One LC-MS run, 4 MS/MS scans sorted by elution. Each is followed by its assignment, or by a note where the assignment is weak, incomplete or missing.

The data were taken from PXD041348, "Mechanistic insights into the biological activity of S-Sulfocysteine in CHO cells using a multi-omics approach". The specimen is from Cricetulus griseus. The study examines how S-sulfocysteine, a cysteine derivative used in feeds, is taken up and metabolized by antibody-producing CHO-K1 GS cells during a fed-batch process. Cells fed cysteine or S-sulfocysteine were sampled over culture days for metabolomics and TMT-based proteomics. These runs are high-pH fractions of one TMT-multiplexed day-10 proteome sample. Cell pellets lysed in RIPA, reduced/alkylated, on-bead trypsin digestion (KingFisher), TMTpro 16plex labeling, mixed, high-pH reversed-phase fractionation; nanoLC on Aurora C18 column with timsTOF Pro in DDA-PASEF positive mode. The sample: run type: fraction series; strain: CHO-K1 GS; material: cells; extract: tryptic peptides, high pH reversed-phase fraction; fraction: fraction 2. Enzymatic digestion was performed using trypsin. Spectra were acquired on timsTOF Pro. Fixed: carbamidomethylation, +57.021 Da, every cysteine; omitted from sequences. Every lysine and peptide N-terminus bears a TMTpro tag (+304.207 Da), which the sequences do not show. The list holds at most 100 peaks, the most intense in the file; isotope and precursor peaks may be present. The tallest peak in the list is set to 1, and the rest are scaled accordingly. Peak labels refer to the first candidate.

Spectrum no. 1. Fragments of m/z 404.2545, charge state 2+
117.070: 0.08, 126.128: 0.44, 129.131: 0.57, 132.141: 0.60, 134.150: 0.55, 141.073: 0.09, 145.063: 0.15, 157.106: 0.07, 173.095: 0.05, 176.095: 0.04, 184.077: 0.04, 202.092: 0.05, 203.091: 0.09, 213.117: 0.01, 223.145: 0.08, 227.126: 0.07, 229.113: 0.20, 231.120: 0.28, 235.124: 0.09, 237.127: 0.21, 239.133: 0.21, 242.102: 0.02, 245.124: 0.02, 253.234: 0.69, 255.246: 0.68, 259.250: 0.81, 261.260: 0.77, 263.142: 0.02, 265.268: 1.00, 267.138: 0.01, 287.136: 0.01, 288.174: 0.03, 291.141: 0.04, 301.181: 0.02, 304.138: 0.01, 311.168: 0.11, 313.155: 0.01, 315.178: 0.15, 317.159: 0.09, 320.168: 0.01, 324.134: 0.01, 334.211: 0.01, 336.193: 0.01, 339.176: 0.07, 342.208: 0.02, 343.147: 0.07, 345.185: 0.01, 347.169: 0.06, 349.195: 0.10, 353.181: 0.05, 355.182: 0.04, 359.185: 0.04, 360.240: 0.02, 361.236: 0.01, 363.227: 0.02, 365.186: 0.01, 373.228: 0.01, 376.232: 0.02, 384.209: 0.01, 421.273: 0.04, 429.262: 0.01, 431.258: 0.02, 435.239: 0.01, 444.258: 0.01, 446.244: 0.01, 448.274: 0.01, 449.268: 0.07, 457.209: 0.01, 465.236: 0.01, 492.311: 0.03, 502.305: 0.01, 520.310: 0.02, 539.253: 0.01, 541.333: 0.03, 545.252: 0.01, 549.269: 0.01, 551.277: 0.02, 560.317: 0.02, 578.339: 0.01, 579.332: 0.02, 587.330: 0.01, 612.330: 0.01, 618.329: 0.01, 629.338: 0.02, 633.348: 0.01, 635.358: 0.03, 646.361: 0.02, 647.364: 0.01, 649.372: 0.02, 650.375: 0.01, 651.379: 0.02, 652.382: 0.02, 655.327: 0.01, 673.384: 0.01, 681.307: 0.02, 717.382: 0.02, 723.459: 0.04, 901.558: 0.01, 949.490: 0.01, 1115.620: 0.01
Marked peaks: -
Hits: not identified

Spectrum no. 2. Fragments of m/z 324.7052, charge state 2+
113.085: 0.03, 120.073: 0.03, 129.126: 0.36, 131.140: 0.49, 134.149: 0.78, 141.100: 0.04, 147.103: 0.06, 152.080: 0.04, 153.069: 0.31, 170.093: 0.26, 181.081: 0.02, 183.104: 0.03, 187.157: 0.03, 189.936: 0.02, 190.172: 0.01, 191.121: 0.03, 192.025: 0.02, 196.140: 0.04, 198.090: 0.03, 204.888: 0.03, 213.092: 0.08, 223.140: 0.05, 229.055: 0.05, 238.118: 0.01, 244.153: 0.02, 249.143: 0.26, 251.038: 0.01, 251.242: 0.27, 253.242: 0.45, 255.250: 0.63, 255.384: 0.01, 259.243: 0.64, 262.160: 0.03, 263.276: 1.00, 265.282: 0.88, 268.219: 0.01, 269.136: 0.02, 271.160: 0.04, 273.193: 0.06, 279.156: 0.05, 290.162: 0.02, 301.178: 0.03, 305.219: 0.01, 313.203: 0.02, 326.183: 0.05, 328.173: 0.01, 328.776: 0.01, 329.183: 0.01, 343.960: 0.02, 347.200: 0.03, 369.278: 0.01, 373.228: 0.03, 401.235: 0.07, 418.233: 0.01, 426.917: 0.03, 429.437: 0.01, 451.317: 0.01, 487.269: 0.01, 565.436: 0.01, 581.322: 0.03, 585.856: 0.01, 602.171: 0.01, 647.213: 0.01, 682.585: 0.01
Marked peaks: -
Hits: unidentified

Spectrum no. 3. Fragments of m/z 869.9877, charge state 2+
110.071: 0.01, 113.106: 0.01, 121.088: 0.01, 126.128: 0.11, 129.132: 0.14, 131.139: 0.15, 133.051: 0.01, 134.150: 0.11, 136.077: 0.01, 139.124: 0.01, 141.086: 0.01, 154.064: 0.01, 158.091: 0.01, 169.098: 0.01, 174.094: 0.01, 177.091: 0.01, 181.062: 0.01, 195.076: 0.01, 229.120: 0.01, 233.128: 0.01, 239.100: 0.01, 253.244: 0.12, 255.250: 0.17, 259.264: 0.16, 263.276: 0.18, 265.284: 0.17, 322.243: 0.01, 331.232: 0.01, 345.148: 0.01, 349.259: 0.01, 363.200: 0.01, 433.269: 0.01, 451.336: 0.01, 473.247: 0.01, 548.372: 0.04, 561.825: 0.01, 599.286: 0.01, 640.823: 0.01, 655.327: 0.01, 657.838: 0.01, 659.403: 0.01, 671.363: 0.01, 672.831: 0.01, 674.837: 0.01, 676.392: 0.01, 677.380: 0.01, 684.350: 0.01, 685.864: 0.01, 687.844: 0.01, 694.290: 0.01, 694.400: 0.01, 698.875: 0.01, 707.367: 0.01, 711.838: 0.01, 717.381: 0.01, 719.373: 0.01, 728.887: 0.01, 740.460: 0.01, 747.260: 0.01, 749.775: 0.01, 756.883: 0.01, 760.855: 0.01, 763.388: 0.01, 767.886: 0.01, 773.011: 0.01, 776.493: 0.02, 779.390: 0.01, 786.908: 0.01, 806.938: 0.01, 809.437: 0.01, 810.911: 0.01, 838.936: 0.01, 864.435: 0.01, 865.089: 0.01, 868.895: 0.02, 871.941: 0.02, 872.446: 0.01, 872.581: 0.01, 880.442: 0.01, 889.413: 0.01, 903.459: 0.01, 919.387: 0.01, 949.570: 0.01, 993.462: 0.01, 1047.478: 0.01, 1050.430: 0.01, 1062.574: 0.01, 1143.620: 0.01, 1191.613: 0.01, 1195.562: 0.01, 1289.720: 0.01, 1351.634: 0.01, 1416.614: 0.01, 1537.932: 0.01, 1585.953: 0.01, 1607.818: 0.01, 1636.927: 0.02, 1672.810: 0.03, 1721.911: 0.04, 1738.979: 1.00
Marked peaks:
- 1738.98: precursor
- 131.14: reporter
- 129.13: reporter
- 126.13: reporter
- 134.15: reporter
- 548.37: y2
- 776.49: y4
- 864.44: b5
- 1191.61: b8
- 763.39: b4
- 1062.57: b7
- 433.27: b1
- 659.40: y3-18
Hits:
  QNESTVVEPK - about even, 60%

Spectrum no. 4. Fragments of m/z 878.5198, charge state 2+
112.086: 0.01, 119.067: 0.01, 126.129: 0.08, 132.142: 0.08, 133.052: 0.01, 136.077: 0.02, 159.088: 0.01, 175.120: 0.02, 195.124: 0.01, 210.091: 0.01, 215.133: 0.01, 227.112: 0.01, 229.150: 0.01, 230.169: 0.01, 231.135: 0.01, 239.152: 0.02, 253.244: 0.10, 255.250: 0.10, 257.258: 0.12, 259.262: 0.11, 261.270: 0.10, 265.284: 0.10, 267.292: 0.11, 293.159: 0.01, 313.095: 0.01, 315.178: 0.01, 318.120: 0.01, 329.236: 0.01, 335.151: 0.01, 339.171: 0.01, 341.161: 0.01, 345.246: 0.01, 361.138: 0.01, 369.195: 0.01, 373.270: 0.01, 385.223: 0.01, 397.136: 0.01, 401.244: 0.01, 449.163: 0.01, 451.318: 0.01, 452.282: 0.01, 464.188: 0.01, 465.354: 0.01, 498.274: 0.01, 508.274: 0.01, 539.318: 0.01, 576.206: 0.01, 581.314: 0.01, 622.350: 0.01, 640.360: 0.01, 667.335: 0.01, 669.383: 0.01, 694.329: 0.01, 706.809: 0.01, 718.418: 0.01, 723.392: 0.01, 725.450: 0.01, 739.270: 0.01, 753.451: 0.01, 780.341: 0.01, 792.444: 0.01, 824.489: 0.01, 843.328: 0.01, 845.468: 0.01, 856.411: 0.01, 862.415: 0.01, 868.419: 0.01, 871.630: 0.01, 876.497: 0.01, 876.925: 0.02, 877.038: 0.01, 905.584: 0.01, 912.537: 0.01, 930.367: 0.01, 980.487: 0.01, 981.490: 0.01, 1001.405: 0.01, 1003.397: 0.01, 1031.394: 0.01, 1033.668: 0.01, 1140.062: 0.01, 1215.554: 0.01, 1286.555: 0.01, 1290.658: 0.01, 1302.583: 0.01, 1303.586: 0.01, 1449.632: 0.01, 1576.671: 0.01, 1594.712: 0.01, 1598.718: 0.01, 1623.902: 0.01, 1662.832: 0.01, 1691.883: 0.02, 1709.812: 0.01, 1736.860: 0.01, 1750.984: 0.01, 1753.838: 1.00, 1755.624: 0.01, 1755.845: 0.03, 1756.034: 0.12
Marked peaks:
- 1756.03: precursor
- 132.14: reporter
- 126.13: reporter
- 451.32: y1
- 980.49: b7
- 981.49: b7 13C
- 723.39: b4
- 1033.67: y7
- 905.58: y5
Hits:
  TSETGAEILVK - about even, 60%
Likely interfering peptide: FSTIASSYEECR/2 at m/z 877.42, with y1 175.12, y2 335.15, b2 539.32, b3 640.36, b4 753.45, b5 824.49, y6 843.33, y7 930.37, y8 1001.41, b9 1290.66